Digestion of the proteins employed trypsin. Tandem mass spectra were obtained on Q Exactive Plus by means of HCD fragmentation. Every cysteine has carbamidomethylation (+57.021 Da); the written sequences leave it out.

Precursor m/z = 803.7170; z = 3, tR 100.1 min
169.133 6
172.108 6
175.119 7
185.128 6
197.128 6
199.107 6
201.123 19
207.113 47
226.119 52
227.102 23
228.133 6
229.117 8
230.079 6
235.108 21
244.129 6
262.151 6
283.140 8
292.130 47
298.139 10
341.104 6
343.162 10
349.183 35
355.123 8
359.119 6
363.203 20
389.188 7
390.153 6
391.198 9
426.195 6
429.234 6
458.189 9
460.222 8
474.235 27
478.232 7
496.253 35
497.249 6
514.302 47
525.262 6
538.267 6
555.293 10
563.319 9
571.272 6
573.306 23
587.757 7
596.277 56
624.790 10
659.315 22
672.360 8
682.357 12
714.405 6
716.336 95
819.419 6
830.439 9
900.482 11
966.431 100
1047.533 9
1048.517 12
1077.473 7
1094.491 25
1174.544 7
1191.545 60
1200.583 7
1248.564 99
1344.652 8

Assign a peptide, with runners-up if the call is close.
SFGVSIVEGGDIGPQYSGYFSSR
ID confidence: confident

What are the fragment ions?
* 175.119 = y1
* 201.123 = int SI
* 207.113 = a2
* 226.119 = int PQ
* 229.117 = int VE
* 230.079 = int GGD
* 235.108 = b2
* 244.129 = int GVS
* 262.151 = y2
* 283.140 = int GPQ
* 292.130 = b3
* 343.162 = int VEGG
* 349.183 = y3
* 359.119 = int EGGD
* 363.203 = a4
* 391.198 = b4
* 429.234 = int SIVE
* 460.222 = b5-18
* 478.232 = b5
* 496.253 = y4
* 573.306 = b6-18
* 587.757 = y10-17^2
* 596.277 = y10^2
* 624.790 = y11^2
* 659.315 = y5
* 716.336 = y6
* 819.419 = b8
* 966.431 = y8
* 1077.473 = y9-17
* 1094.491 = y9
* 1191.545 = y10
* 1200.583 = b13-18
* 1248.564 = y11

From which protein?
Cell wall-binding protein YqgA (yqgA, P54484, Bacillus subtilis), residues 77 to 99.

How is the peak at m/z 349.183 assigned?
You are looking at y3 at m/z 349.183, which corresponds to the last 3 residues (SSR), charge 1+.

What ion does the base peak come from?
m/z 966.431 is assigned as y8, that is, the last 8 residues (YSGYFSSR), charge 1+.

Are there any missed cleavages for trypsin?
No missed cleavages.